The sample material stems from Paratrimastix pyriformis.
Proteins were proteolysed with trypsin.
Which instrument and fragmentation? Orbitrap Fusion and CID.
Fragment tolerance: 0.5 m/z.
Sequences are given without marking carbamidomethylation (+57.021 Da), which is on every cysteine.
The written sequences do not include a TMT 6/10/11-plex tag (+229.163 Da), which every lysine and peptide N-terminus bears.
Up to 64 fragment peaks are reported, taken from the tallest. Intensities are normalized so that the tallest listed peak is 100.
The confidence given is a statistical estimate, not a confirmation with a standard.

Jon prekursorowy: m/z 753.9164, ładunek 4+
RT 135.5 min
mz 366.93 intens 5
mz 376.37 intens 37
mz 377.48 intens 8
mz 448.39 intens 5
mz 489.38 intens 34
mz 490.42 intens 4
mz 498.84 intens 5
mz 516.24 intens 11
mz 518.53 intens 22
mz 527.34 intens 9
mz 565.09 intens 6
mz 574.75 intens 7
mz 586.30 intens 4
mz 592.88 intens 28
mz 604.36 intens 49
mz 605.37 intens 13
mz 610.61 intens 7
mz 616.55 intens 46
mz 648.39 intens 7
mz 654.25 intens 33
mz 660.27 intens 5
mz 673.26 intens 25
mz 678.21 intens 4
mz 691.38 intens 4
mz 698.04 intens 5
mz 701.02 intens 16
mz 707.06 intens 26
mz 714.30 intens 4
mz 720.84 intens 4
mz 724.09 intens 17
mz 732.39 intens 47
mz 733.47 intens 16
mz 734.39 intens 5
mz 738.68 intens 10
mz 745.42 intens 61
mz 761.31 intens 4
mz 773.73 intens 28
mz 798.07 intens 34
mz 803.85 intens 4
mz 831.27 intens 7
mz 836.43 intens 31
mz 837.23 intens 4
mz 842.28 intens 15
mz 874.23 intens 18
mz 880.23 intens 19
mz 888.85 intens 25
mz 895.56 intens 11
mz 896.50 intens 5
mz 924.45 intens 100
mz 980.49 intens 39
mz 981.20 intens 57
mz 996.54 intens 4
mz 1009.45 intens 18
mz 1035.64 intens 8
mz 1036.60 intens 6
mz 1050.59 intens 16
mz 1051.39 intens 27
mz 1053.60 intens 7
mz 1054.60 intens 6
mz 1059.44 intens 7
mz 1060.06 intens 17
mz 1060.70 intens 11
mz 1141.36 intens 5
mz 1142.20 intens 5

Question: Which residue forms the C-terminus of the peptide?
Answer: Lysine (K).

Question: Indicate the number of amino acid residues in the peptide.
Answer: The peptide is 24 residues long.

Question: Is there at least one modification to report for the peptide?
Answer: No, none.

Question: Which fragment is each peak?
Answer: 376.37 -> y1 +K; 489.38 -> y2 +L; 604.36 -> y3 +D; 732.39 -> y4 +Q; 366.93 -> y4^2; 895.56 -> y5 +Y; 448.39 -> y5^2; 996.54 -> y6 +T; 498.84 -> y6^2; 1053.60 -> y7 +G; 527.34 -> y7^2; 724.09 -> b12^2; 773.73 -> b13^2 +V; 888.85 -> b15^2 +DD; 924.45 -> b16^2 +A; 980.49 -> b17^2 +L; 1009.45 -> b18^2 +G; 1060.06 -> b19^2 +T; 1141.36 -> b20^2 +Y; 586.30 -> y3-H2O; 1035.64 -> y7-H2O; 1050.59 -> b19-H2O^2; 377.48 -> y1 isotope; 490.42 -> y2 isotope; 605.37 -> y3 isotope; 733.47 -> y4 isotope; 896.50 -> y5 isotope

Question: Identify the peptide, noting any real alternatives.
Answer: LAAAVVALHQDQVDDALGTYQDLK
Certainty: near certain, 99%

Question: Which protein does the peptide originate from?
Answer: Coatomer subunit epsilon (CopE) (PAPYR_8051, A0ABQ8UBJ7), residues 198 to 221.